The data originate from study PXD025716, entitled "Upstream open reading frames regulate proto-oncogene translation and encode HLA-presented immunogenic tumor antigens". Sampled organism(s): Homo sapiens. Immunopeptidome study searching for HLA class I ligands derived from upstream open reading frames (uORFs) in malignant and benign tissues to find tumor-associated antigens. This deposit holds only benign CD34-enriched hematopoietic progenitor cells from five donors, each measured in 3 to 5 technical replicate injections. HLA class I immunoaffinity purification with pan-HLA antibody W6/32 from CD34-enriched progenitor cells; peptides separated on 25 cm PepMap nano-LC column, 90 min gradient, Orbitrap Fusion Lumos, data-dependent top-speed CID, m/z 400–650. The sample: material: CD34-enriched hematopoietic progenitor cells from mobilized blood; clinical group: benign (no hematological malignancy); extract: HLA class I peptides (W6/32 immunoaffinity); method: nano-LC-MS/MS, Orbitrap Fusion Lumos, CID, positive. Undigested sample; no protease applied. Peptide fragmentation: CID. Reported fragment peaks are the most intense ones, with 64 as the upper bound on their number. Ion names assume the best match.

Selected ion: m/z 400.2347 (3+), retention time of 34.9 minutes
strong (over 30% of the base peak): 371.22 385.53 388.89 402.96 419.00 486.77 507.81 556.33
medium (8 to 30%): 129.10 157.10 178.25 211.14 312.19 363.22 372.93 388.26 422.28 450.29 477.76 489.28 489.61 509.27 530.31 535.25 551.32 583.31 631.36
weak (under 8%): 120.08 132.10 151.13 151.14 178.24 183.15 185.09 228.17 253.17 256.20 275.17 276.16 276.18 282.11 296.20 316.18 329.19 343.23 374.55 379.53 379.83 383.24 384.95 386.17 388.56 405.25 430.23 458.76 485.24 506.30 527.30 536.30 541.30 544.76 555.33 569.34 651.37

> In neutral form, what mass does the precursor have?
That works out to 1197.682 Da: (m/z − 1.00728) × 3.

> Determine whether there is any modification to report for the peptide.
No, there is none to report.

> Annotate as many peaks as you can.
{"132.10": "y1", "450.29": "y7^2", "507.81": "y8^2", "556.33": "y9^2", "371.22": "y9^3", "185.09": "b2", "477.76": "b8^2", "282.11": "b3-H2O", "157.10": "a2"}

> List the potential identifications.
  SPDITRQRIL | 99%
Apparently also in the isolation window: KVPPFTFHVK [z=3] - b2 228.17, y3 383.24, b4 422.28, y4 530.31, b5 569.34, y5 631.36